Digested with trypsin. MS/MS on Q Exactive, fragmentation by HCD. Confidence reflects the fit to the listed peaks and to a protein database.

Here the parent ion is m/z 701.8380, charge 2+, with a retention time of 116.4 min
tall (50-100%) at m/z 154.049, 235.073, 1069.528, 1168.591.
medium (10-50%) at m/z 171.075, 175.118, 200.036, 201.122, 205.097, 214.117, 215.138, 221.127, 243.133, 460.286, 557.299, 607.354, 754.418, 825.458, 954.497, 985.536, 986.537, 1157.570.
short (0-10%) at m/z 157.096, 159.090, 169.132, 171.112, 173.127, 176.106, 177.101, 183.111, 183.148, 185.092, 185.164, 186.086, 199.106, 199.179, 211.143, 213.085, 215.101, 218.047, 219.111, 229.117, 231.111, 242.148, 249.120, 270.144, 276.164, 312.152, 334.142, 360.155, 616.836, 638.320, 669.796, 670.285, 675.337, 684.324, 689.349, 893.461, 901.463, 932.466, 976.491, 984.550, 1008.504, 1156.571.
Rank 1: SM[+15.9949]VDEAFFALTR
Posterior probability: 0.99
Mods: oxidation on M2
Formula: C62H95N15O20S
Calculated mass: 1401.6599 Da
Precursor error: +1.1 ppm
Matched intensity: 50%
Bond coverage: 9 of 11
Observed mass: 1401.661 Da
Order not fixed by the main ion series: S1-M2, A9-L10
Peak annotations: b2 235.073, y9 1069.528, y10 1168.591, y1 175.118, y7 825.458, y8 954.497, int LT 215.138, y6 754.418, y5 607.354, b2-CH4SO 171.075, y4 460.286, y2 276.164, b3 334.142, int VD 215.101, int AF 219.111, b3-CH4SO 270.144